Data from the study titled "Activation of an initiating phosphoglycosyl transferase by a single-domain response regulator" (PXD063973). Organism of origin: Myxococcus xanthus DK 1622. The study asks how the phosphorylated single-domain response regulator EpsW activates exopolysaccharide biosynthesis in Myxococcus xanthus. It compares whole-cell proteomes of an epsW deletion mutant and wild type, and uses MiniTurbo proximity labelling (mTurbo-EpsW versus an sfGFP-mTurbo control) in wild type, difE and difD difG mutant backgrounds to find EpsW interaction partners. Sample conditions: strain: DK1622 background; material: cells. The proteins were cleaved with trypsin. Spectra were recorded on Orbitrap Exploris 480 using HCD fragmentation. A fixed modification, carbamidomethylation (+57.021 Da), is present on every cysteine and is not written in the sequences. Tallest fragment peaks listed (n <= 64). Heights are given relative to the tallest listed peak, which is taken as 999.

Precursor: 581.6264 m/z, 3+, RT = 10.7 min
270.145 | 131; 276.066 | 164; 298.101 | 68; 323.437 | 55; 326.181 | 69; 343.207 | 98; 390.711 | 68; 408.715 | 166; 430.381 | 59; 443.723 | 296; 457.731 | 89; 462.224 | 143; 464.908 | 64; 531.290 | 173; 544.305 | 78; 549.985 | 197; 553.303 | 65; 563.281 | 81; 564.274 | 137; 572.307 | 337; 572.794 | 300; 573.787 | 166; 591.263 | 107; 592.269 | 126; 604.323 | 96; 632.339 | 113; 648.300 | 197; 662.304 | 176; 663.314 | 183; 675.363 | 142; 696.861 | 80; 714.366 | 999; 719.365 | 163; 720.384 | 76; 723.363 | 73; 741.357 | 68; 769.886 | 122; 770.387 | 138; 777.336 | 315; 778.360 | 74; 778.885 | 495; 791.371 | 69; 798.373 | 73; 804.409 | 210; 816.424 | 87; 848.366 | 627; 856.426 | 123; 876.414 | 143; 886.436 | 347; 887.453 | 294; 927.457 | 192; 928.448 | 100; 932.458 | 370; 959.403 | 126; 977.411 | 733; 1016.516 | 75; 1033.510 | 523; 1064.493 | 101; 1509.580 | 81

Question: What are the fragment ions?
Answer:
- 714.366: y14 2+
- 778.885: y15 2+
- 887.453: y9
- 927.457: b9
- 531.290: y5
- 408.715: y8 2+
- 719.365: y7
- 770.387: y15-NH3 2+
- 270.145: internal-TPA
- 856.426: b8
- 769.886: y15-H2O 2+
- 632.339: y6
- 343.207: y3
- 816.424: y8
- 326.181: y3-NH3

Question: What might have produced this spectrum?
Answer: SVEPARTDAPSTSTPAR
P(correct): 99%
Other contenders: none close
Likely also present: KTQEAMNAIR, 2+, precursor 581.31. Ions: y5 604.323, y6 675.363, y7 804.409, y8 932.458, y9 1033.510